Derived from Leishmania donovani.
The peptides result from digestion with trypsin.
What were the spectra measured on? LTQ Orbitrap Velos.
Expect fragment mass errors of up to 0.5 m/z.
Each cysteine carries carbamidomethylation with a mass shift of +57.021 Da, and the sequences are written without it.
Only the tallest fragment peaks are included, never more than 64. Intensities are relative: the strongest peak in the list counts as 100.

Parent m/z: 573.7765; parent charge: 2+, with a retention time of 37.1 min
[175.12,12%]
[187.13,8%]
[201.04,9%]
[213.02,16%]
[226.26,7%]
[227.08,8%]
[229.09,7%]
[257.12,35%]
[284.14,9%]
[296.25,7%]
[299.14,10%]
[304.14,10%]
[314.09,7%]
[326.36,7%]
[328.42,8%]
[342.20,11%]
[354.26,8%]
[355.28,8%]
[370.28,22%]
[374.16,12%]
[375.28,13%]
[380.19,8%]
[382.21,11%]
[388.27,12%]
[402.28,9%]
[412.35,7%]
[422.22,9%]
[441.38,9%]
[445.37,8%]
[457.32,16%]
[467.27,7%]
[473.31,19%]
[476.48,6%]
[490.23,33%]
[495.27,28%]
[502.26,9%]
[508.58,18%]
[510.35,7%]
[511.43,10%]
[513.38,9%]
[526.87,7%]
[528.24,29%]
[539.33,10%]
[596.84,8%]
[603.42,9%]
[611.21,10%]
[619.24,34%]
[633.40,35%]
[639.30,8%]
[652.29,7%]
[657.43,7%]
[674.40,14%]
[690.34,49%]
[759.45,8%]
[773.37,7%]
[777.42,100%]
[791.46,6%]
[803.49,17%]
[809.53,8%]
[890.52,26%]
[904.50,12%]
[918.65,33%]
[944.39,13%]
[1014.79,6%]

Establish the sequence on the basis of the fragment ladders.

The precursor sits at m/z 573.7765 with charge 2+, so the neutral mass is 1145.538 Da.

The y series is read from the C-terminus and starts from water plus a proton (19.018):
y1 175.12: +156.10 = R
y2 304.14: +129.02 = E
y3 375.28: +71.14 = A
y4 490.23: +114.95 = D
y5 619.24: +129.01 = E
y6 690.34: +71.10 = A
y7 777.42: +87.08 = S
y8 890.52: +113.10 = L/I
From the end of the y ladder to the whole peptide (MH+): 256.03 = tentatively K/Q + K/Q

b series, read from the N-terminus, beginning at a proton (1.007):
b? 257.12: +256.11 = tentatively K/Q + K/Q
b? 370.28: +113.16 = L/I
b? 457.32: +87.04 = S
b? 528.24: +70.92 = A
b? 657.43: +129.19 = E

These singly charged ions give only part of the sequence: (256.11 Da)LSAEDAER. L stands for leucine or isoleucine, which have the same mass.

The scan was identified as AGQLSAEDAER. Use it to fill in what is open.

256.11 = AGQ (calculated 256.117)
Its calculated mass is 1145.531 Da, and the precursor gives 1145.538.

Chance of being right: 0.99
Peak assignments:
175.12: y1
229.09: a3
257.12: b3
304.14: y2
342.20: a4
370.28: b4
375.28: y3
457.32: b5
473.31: y4-NH3
490.23: y4
510.35: b6-H2O
528.24: b6
619.24: y5
639.30: b7-H2O
657.43: b7
690.34: y6
759.45: y7-H2O
777.42: y7
890.52: y8